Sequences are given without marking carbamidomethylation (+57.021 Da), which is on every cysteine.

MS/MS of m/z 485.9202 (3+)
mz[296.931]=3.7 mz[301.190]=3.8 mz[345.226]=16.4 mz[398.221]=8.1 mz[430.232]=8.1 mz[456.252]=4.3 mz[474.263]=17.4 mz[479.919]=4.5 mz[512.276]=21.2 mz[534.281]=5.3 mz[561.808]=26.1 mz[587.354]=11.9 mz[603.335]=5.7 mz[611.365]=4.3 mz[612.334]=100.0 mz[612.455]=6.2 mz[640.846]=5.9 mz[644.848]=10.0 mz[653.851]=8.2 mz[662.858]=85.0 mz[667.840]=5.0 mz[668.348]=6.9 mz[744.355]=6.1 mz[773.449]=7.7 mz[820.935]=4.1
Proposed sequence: MTTVIDSVLEGLR with a sodium ion in place of a proton (+21.982 Da); the site is not settled (90%)
From protein: adenosine deaminase (add, Q1DC52); Protein's organism: Myxococcus xanthus
Peak labels:
345.226	y3
474.263	y4
587.354	y5
773.449	y7
512.276	y9^2
561.808	y10^2
612.334	y11^2
662.858	y12^2
456.252	y4-18
603.335	y11-18^2
653.851	y12-18^2
479.919	p-18^3

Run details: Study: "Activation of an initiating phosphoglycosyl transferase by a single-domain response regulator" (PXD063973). This sample is of Myxococcus xanthus DK 1622 origin. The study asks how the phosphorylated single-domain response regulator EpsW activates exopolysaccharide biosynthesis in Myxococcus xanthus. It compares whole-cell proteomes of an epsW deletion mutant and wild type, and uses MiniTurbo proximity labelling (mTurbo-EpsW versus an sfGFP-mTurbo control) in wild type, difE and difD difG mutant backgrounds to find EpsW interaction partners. Recorded for this sample: strain: DK1622 background; material: cells. Proteins were proteolysed with trypsin. The mass spectrometer used was Orbitrap Exploris 480, with HCD as the fragmentation method.